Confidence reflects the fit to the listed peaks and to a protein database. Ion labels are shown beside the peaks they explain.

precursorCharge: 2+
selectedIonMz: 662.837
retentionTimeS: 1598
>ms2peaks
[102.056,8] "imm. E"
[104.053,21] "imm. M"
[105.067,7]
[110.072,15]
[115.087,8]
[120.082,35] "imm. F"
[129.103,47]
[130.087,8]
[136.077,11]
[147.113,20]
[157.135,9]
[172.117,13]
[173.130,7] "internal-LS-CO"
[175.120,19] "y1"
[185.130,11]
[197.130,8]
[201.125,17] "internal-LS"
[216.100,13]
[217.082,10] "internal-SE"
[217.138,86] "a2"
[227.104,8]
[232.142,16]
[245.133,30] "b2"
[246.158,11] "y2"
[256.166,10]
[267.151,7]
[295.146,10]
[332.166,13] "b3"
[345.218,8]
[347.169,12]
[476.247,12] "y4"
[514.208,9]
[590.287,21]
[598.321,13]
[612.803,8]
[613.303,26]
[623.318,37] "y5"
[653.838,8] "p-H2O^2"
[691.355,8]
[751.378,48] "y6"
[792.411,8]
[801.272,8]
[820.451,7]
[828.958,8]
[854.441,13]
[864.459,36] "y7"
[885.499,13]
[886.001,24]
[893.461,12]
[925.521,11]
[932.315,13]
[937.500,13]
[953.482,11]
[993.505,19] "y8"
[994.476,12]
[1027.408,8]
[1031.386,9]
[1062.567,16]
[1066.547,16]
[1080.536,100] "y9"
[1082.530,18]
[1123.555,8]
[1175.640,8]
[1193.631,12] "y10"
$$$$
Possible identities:
1) MLSELQFTEAR: 0.99
Formula: C57H93N15O19S | Calculated monoisotopic mass: 1323.6493 Da | Share of listed intensity explained: 48% | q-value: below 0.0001 | Source protein: Antitoxin of toxin-antitoxin, RelE / RelB, TA system (DEACI_0409, A0A8S0VVR5) | Neutral mass: 1323.659 Da | Residues whose order the peaks leave open: T8-E9

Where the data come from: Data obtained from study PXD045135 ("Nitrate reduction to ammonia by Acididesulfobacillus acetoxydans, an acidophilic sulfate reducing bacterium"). The sample comes from Acididesulfobacillus acetoxydans. Sample conditions: strain: DSM 29876; material: cells; medium: anoxic basal medium with glycerol and yeast extract; time: mid-exponential phase; treatment: nitrate as electron acceptor (20 mM nitrate). The protease used was trypsin. For these measurements the instrument was Orbitrap Exploris 480 and fragmentation was done by HCD.